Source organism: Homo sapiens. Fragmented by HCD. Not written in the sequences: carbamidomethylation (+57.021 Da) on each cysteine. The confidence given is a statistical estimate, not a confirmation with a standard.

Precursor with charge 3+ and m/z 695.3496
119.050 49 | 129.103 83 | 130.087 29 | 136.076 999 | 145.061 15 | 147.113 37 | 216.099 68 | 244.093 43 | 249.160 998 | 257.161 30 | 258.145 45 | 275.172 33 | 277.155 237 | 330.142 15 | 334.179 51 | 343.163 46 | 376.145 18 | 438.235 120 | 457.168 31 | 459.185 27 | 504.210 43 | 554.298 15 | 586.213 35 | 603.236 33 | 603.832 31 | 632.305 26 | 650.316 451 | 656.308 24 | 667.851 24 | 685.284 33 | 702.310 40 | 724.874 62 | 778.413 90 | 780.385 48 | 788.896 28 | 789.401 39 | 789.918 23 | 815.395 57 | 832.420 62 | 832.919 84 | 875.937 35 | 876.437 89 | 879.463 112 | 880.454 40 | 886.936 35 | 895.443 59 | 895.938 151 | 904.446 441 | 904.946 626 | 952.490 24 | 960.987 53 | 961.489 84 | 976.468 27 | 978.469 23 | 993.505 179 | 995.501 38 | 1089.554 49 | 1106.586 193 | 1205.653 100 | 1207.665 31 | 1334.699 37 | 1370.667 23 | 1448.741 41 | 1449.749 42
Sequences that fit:
1. YLGSSQNEVLNTKPDYQK, probability 0.99
Theoretical neutral mass: 2083.0222 Da | Mass error: +2.3 ppm | Protein: Kinetochore-associated protein DSN1 homolog (DSN1, Q9H410) | Measured neutral mass: 2083.027 Da | Residues whose order the peaks leave open: P14-D15
What each peak is:
119.050 49 = ? | 129.103 83 = y1-H2O | 130.087 29 = y1-NH3 | 136.076 999 = imm(Y) | 145.061 15 = int GS | 147.113 37 = y1 | 216.099 68 = int SQ | 244.093 43 = int NE | 249.160 998 = a2 | 257.161 30 = y2-H2O | 258.145 45 = y2-NH3 | 275.172 33 = y2 | 277.155 237 = b2 | 330.142 15 = int SQN | 334.179 51 = b3 | 343.163 46 = int NEV | 376.145 18 = ? | 438.235 120 = y3 | 457.168 31 = ? | 459.185 27 = int SQNE | 504.210 43 = int PDYQ | 554.298 15 = ? | 586.213 35 = ? | 603.236 33 = ? | 603.832 31 = ? | 632.305 26 = y5-H2O | 650.316 451 = y5 | 656.308 24 = ? | 667.851 24 = y11++ | 685.284 33 = ? | 702.310 40 = ? | 724.874 62 = y12++ | 778.413 90 = y6 | 780.385 48 = y13-NH3++ | 788.896 28 = y13++ | 789.401 39 = y13++ isotope | 789.918 23 = ? | 815.395 57 = b15-NH3++ | 832.420 62 = y14++ | 832.919 84 = y14++ isotope | 875.937 35 = y15++ | 876.437 89 = ? | 879.463 112 = y7 | 880.454 40 = ? | 886.936 35 = ? | 895.443 59 = y16-H2O++ | 895.938 151 = y16-NH3++ | 904.446 441 = y16++ | 904.946 626 = y16++ isotope | 952.490 24 = ? | 960.987 53 = y17++ | 961.489 84 = y17++ isotope | 976.468 27 = y8-NH3 | 978.469 23 = ? | 993.505 179 = y8 | 995.501 38 = ? | 1089.554 49 = y9-NH3 | 1106.586 193 = y9 | 1205.653 100 = y10 | 1207.665 31 = ? | 1334.699 37 = y11 | 1370.667 23 = ? | 1448.741 41 = y12 | 1449.749 42 = y12 isotope